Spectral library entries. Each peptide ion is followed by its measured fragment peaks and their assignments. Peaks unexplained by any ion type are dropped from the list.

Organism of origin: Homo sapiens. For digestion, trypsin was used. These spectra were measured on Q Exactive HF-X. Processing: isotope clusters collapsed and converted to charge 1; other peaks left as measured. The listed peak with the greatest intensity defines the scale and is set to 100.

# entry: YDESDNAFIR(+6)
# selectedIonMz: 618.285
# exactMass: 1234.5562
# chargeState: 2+
Mass | rel. int. | Annotation
---: | ---: | ---:
251.103 | 47 | a2
279.098 | 36 | b2
294.223 | 13 | y2
441.290 | 16 | y3
470.239 | 29 | y8-H2O^2
512.334 | 14 | y4
626.372 | 53 | y5
741.400 | 33 | y6
828.432 | 84 | y7
939.459 | 28 | y8-H2O
957.476 | 100 | y8
1072.500 | 82 | y9
$$$$
Conf.: confident, 99%

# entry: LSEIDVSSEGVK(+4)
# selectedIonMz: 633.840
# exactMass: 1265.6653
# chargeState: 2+
Mass | rel. int. | Annotation
---: | ---: | ---:
201.124 | 25 | b2
217.082 | 15 | int. SE
307.228 | 20 | y3
312.155 | 46 | b3-H2O
330.166 | 21 | b3
523.305 | 9 | y5
610.335 | 44 | y6
709.404 | 36 | y7
824.433 | 100 | y8
937.513 | 56 | y9
1066.562 | 39 | y10
1153.580 | 41 | y11
$$$$
Conf.: confident, 99%

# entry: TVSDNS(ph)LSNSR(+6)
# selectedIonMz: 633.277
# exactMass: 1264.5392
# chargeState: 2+
Mass | rel. int. | Annotation
---: | ---: | ---:
201.124 | 22 | b2
203.066 | 3 | int. SD
268.171 | 5 | y2
288.156 | 2 | b3
382.214 | 7 | y3
469.246 | 26 | y4
499.214 | 2 | b5-H2O
582.332 | 10 | y5
651.352 | 12 | y6-H3PO4
749.332 | 5 | y6
765.395 | 34 | y7-H3PO4
880.422 | 13 | y8-H3PO4
967.453 | 100 | y9-H3PO4
978.394 | 3 | y8
1047.414 | 8 | y9-H2O
1065.431 | 37 | y9
$$$$
Conf.: confident, 99%

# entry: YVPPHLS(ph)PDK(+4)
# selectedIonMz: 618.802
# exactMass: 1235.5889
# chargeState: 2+
Mass | rel. int. | Annotation
---: | ---: | ---:
235.118 | 6 | int. PH
235.144 | 62 | a2
263.137 | 16 | b2
363.218 | 12 | y3
390.682 | 6 | y6^2
432.241 | 6 | y4-H3PO4
438.748 | 100 | y8-H3PO4^2
569.819 | 6 | prec-H3PO4^2
682.384 | 29 | y6-H3PO4
779.441 | 37 | y7-H3PO4
876.490 | 44 | y8-H3PO4
974.465 | 82 | y8
$$$$
Conf.: confident, 99%

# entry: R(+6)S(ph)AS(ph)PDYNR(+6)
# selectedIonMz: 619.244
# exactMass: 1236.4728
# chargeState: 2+
Mass | rel. int. | Annotation
---: | ---: | ---:
295.182 | 9 | y2
303.188 | 11 | b3-H3PO4
330.128 | 8 | b2
458.246 | 76 | y3
470.187 | 48 | b4-H3PO4
670.326 | 100 | y5
682.267 | 26 | b6-H3PO4
739.351 | 12 | y6-H3PO4
810.388 | 16 | y7-H3PO4
$$$$
Conf.: confident, 99%

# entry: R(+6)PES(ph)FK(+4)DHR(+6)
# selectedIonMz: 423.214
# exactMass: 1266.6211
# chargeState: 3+
Mass | rel. int. | Annotation
---: | ---: | ---:
217.117 | 7 | y3^2
260.181 | 16 | b2
318.198 | 100 | y2
369.223 | 4 | b6-H3PO4^2
389.225 | 5 | b3
433.225 | 35 | y3
458.246 | 14 | b4-H3PO4
548.319 | 5 | y4-NH3
565.347 | 8 | y4
605.314 | 35 | b5-H3PO4
737.438 | 4 | b6-H3PO4
852.461 | 42 | b7-H3PO4
989.521 | 17 | b8-H3PO4
1007.526 | 10 | y8-H3PO4
$$$$
Conf.: confident, 99%